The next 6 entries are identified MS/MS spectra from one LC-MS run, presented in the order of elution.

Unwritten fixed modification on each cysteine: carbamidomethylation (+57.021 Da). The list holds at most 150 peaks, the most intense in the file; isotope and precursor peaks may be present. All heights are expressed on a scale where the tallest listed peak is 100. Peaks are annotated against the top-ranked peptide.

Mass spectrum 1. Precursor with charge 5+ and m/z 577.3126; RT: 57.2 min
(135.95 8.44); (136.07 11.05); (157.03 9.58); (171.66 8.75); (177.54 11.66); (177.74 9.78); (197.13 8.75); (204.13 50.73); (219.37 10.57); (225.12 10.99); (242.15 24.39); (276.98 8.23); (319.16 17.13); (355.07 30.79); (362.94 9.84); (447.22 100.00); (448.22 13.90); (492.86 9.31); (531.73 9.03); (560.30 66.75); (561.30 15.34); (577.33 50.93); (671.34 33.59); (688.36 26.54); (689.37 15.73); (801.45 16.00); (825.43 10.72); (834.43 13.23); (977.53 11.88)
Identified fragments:
- 447.22: y5
- 560.30: y6
- 204.13: y2
- 671.34: y7-NH3
- 688.36: y7
- 242.15: internal-LQ
- 319.16: y3
- 801.45: y8
- 689.37: y7+i
- 561.30: y6+i
- 448.22: y5+i
- 834.43: b16^2
- 825.43: b16-H2O^2
Candidate: SRPHENVVVSPHGIASILGMLQLGADGK
Confidence in the match: 90%
Mods: none; Organism: Mus musculus

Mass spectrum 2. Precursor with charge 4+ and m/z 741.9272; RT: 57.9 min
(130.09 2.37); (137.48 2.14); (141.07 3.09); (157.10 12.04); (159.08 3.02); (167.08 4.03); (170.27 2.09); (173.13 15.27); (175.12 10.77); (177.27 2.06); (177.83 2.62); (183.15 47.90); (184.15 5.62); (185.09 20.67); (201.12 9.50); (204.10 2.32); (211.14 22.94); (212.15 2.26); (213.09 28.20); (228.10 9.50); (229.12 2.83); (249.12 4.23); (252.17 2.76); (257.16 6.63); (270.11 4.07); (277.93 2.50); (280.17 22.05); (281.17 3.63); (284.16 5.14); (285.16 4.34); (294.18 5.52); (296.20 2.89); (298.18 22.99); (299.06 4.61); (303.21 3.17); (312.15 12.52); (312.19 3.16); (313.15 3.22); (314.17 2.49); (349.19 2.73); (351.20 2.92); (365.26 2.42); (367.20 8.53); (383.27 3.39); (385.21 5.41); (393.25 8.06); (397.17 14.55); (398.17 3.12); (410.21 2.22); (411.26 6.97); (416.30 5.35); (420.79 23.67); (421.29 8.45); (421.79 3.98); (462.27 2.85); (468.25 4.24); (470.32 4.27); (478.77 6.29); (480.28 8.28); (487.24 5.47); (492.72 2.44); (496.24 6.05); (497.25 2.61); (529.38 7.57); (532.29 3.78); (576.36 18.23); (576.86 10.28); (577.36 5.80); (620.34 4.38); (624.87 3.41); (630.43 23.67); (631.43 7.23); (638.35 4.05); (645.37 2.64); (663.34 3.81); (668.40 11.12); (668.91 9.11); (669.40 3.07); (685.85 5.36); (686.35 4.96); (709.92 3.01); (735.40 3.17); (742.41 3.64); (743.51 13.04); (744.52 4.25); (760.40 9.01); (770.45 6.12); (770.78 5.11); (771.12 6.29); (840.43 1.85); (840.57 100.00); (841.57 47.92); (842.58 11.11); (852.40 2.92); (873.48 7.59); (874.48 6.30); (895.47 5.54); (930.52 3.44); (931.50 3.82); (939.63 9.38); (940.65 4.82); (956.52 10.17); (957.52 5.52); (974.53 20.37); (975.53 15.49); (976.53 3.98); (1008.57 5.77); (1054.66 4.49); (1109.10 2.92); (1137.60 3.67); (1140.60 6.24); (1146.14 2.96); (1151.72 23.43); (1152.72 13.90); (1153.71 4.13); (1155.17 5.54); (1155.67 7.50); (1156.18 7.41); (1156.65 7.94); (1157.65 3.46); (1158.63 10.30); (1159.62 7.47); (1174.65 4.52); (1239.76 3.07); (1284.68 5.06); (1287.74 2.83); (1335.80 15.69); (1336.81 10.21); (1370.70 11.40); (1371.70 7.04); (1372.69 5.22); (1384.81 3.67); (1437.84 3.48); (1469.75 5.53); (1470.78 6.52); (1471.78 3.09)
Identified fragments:
- 840.57: y7
- 841.57: y7+i
- 420.79: y7^2
- 630.43: y5
- 1151.72: y10
- 298.18: internal-SPI
- 280.17: internal-SPI-H2O
- 576.36: y10^2
- 1335.80: y12
- 397.17: internal-PSPD
- 1152.72: y10+i
- 312.15: internal-PDV
- 668.40: y12^2
- 842.58: y7+2i
- 175.12: y1
- 576.86: y10^2+i
- 1336.81: y12+i
- 228.10: b3-H2O
- 939.63: y8
- 668.91: y12^2+i
- 421.29: y7^2+i
- 529.38: y4
- 1155.67: y21^2+i
- 1156.18: y21^2+2i
- 631.43: y5+i
- 411.26: internal-PISL
- 771.12: y21^3+2i
- 770.45: y21^3
- 496.24: internal-PSPDV
- 577.36: y10^2+2i
- 1008.57: y18^2
- 1155.17: y21^2
- 294.18: internal-PPV
- 385.21: internal-SSPI
- 416.30: y3
- 770.78: y21^3+i
- 1054.66: y9
- 470.32: y8^2
- 638.35: b7-H2O
- 421.79: y7^2+2i
- 663.34: internal-PVTHLD
- 532.29: internal-PPVTH
- 281.17: internal-SPI-H2O+i
- 303.21: y2
- 735.40: b8-H2O
- 398.17: internal-PSPD+i
- 141.07: b2-H2O
- 159.08: b2
- 709.92: y13-H2O^2
- 1146.14: y21-H2O^2
- 645.37: internal-PPVTHL
- 497.25: internal-PSPDV+i
Candidate: ASSPISLPPVTHLDLTPSPDVPLTILKR
Confidence in the match: 90%
Mods: none; Organism: Mus musculus

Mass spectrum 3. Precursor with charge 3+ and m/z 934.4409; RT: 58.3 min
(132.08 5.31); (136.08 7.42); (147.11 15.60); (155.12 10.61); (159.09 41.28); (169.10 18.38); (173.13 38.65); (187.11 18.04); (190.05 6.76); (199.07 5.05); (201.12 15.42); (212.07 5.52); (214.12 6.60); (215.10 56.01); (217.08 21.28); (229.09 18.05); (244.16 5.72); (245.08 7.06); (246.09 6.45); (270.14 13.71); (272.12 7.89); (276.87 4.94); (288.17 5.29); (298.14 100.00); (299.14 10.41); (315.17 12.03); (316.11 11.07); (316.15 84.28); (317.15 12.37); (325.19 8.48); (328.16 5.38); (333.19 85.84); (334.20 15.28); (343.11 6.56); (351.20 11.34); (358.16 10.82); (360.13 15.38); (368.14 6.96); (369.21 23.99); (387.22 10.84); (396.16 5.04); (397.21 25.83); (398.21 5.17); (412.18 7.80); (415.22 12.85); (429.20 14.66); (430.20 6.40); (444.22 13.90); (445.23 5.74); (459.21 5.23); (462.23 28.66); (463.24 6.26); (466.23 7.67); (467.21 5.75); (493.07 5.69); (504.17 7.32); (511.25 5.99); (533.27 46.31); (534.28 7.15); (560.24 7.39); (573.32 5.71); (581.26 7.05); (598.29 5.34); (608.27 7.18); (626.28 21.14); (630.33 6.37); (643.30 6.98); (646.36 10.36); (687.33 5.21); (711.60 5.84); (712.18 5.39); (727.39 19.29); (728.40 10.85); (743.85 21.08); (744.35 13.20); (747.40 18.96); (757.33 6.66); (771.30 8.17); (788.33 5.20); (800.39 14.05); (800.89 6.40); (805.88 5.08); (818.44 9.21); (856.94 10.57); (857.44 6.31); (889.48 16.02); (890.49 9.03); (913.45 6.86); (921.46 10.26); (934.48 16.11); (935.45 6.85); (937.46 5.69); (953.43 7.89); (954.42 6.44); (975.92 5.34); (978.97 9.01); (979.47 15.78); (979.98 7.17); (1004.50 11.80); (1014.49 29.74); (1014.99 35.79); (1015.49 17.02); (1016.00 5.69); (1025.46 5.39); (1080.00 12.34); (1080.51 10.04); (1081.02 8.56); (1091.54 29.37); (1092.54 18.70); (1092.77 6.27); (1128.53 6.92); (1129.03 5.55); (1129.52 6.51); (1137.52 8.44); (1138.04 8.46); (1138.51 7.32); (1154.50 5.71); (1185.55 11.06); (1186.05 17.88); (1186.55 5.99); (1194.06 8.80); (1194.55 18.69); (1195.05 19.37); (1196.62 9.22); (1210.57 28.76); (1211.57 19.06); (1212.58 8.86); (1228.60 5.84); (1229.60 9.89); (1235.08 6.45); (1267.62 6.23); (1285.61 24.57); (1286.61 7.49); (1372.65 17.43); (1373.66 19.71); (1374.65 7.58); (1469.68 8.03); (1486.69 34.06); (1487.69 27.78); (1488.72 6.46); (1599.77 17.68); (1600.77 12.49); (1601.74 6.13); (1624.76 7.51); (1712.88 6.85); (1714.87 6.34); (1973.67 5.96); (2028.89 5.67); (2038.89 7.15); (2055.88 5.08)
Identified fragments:
- 298.14: b3-H2O
- 333.19: y2
- 316.15: b3
- 215.10: b2
- 533.27: y4
- 159.09: immonium W
- 173.13: internal-TV-CO
- 1014.99: y19^2+i
- 1486.69: y14
- 1014.49: y19^2
- 1091.54: y10
- 1210.57: y11-H2O
- 462.23: y3
- 1487.69: y14+i
- 397.21: b4-H2O
- 1285.61: y12
- 217.08: internal-DT
- 626.28: b6-NH3
- 743.85: y14^2
- 1373.66: y13+i
- 1195.05: y22^2+2i
- 1211.57: y11-H2O+i
- 747.40: y6
- 1092.54: y10+i
- 1194.55: y22^2+i
- 229.09: internal-NN
- 187.11: a2
- 1186.05: y22-NH3^2+i
- 1599.77: y15
- 1372.65: y13
- 1015.49: y19^2+2i
- 889.48: y8
- 979.47: y18^2+i
- 147.11: y1
- 201.12: internal-TV
- 360.13: internal-NNM
- 334.20: y2+i
- 429.20: internal-ADEL
- 800.39: y15^2
- 444.22: y3-H2O
- 744.35: y14^2+i
- 415.22: b4
- 1600.77: y15+i
- 317.15: b3+i
- 1080.00: y20^2
- 315.17: y5-NH3^2
- 1004.50: y9
- 316.11: internal-ADE
- 1185.55: y22-NH3^2
- 387.22: a4
- 358.16: internal-DEL
- 856.94: y16^2
- 299.14: b3-H2O+i
- 646.36: y5
- 921.46: y17^2
- 1080.51: y20^2+i
- 818.44: y7
- 890.49: y8+i
- 978.97: y18^2
- 1212.58: y11-H2O+2i
- 1194.06: y22^2
- 1081.02: y20^2+2i
- 1469.68: y14-NH3
- 1374.65: y13+2i
- 1286.61: y12+i
- 534.28: y4+i
- 245.08: internal-DE
- 643.30: b6
- 1128.53: y21-NH3^2
- 1712.88: y16
- 757.33: b7-NH3
- 214.12: internal-VN
- 1129.52: y21-NH3^2+2i
- 1235.08: b24^2
- 246.09: internal-NM
- 430.20: internal-DTVN
- 800.89: y15^2+i
- 857.44: y16^2+i
- 463.24: y3+i
- 1267.62: y12-H2O
- 511.25: b5-H2O
- 1186.55: y22-NH3^2+2i
- 1228.60: y11
- 445.23: y3-H2O+i
- 1016.00: y19^2+3i
- 1129.03: y21-NH3^2+i
- 328.16: internal-VNN
- 398.21: b4-H2O+i
- 199.07: internal-DT-H2O
- 396.16: internal-NSGH
Candidate: VDTVNNMADELINSGHSDAATIAEWK
Confidence in the match: 99%
Mods: none; Organism: Mus musculus

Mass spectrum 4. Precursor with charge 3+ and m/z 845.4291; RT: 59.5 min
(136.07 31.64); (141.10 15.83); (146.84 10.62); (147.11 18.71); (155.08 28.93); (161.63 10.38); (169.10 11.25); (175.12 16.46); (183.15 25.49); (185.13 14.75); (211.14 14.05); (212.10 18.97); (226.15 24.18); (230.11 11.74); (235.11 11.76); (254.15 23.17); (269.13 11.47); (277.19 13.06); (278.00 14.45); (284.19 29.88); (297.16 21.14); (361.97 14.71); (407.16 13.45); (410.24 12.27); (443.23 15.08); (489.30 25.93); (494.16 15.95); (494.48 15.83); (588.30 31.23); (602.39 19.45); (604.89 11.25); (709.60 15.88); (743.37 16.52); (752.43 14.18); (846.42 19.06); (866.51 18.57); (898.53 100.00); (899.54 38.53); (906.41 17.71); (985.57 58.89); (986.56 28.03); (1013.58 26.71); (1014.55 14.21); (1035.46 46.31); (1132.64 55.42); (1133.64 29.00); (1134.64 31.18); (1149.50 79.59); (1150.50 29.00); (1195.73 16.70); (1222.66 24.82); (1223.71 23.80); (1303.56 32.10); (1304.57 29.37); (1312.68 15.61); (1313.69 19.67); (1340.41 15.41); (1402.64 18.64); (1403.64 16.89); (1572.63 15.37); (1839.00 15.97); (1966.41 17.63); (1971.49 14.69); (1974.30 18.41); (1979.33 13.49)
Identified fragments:
- 898.53: y8
- 1149.50: b9
- 985.57: y9
- 1132.64: y10
- 1035.46: b8
- 899.54: y8+i
- 1303.56: b11
- 136.07: immonium Y
- 1134.64: y10+2i
- 1304.57: b11+i
- 1133.64: y10+i
- 1150.50: b9+i
- 489.30: y4
- 254.15: internal-PGV
- 297.16: internal-PAQ
- 602.39: y5
- 147.11: y1
- 1402.64: b12
- 906.41: b7
- 1403.64: b12+i
- 407.16: internal-YEN
- 269.13: internal-NPG
Candidate: DGDRLWYENPGVFSPAQLTQLK
Confidence in the match: 90%
Mods: none; Organism: Mus musculus

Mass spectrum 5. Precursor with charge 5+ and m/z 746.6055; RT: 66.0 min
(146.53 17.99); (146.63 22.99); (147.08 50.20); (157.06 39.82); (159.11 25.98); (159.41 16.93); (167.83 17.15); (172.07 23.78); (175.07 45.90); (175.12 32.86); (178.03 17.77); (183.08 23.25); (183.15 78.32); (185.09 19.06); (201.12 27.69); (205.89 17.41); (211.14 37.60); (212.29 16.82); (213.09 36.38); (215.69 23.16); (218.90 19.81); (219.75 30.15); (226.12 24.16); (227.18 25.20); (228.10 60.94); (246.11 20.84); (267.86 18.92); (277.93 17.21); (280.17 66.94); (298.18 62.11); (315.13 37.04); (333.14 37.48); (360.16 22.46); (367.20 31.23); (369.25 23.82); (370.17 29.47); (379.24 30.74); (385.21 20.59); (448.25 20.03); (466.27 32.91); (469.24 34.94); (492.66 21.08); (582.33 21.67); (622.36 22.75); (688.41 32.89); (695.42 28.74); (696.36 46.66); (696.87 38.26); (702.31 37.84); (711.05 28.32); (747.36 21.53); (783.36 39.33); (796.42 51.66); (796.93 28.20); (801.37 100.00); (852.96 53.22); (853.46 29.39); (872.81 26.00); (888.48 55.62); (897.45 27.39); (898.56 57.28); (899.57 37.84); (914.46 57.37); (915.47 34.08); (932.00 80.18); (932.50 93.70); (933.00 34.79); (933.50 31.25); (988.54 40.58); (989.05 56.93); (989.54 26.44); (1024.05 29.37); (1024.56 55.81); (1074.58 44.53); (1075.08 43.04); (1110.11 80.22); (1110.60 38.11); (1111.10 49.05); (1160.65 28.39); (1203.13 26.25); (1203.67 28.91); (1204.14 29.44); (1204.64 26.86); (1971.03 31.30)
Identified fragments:
- 801.37: b9
- 932.50: y17^2+i
- 1110.11: y21^2
- 932.00: y17^2
- 183.15: internal-PL-CO
- 280.17: internal-LSP-H2O
- 298.18: internal-LSP
- 228.10: b3-H2O
- 914.46: b10
- 989.05: y18^2+i
- 888.48: y16^2
- 852.96: y15^2
- 796.42: y14^2
- 147.08: a2
- 696.36: y12^2
- 175.07: b2
- 1074.58: y20^2
- 1075.08: y20^2+i
- 988.54: y18^2
- 157.06: b2-H2O
- 783.36: b9-H2O
- 696.87: y12^2+i
- 702.31: b8
- 211.14: internal-PL
- 333.14: b4
- 315.13: b4-H2O
- 469.24: internal-PTGNV
- 933.00: p^4
- 915.47: b10+i
- 175.12: y1
- 370.17: internal-PTGN
- 853.46: y15^2+i
- 1024.05: y19^2
- 796.93: y14^2+i
- 201.12: internal-LS
- 897.45: b10-NH3
- 989.54: y18^2+2i
- 1203.13: y23^2
- 227.18: internal-LL
- 172.07: internal-GN
- 582.33: internal-PTGNVL
- 246.11: b3
- 385.21: internal-SPLS
- 185.09: internal-SP
Candidate: SSASPTGNVLLSPLSVATALSALSLGAEHRTESVIHR
Confidence in the match: 90%
Mods: none; Organism: Mus musculus

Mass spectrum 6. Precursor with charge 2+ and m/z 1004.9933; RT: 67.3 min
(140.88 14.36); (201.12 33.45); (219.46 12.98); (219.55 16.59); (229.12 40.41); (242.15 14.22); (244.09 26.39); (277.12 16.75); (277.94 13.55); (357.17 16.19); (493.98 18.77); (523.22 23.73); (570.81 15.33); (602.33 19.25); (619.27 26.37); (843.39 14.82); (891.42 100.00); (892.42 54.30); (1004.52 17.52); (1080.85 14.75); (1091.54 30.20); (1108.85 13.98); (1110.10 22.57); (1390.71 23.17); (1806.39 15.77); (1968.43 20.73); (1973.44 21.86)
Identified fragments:
- 891.42: y8
- 892.42: y8+i
- 229.12: b2
- 201.12: a2
- 1091.54: y10
- 244.09: internal-QD
- 619.27: b5
- 523.22: y4
- 357.17: b3
- 242.15: internal-IQ
Candidate: DIQDFWISLPGTLCSEK
Confidence in the match: 90%
Mods: only the fixed ones; Organism: Mus musculus

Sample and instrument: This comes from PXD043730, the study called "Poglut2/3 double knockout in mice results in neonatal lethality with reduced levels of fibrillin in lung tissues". Sample: Mus musculus. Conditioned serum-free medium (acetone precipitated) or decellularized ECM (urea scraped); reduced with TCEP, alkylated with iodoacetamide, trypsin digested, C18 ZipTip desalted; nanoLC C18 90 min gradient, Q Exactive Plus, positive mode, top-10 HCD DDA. The peptides result from digestion with trypsin. The technique used to fragment the peptides was HCD.